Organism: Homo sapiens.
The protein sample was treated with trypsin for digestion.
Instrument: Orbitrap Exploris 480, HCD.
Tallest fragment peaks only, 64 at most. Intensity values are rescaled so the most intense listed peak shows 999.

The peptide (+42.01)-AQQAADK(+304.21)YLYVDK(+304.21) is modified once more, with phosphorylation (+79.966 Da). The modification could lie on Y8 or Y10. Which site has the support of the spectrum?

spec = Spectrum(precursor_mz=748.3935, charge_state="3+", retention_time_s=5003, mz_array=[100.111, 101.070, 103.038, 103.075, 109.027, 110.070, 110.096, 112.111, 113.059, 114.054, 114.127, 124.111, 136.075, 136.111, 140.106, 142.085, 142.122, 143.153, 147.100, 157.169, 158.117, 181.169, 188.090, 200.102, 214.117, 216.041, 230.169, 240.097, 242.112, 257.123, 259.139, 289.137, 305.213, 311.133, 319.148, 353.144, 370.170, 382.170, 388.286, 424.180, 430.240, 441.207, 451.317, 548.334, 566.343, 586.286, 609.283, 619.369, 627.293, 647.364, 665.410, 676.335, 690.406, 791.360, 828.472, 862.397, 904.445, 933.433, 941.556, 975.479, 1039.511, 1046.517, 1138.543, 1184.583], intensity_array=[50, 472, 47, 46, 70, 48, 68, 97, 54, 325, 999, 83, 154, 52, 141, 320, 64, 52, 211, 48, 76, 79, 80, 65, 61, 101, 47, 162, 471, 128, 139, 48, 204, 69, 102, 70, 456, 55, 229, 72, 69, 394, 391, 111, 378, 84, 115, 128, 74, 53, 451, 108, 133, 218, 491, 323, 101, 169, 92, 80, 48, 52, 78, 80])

The modification is on Y8: (+42.01)-AQQAADK(+304.21)Y(+79.97)LYVDK(+304.21). Y8 fits y4 at 828.472 and y5 at 941.556; the alternative, Y10, fails to.

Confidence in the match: firm
Fragment assignments:
101.070 Q immonium
114.054 b1
136.075 Y immonium
214.117 a2
216.041 Y(ph) immonium
242.112 b2
305.213 tag ion
353.144 b3-NH3
370.170 b3
424.180 b4-NH3
441.207 b4
451.317 y1
548.334 y2-H2O
566.343 y2
619.369 internal-ADK(+304.21)
665.410 y3
690.406 internal-AADK(+304.21)
791.360 internal-DK(+304.21)Y(+79.97)
828.472 y4
862.397 internal-ADK(+304.21)Y(+79.97)
904.445 internal-DK(+304.21)Y(+79.97)L
941.556 y5
1184.583 y6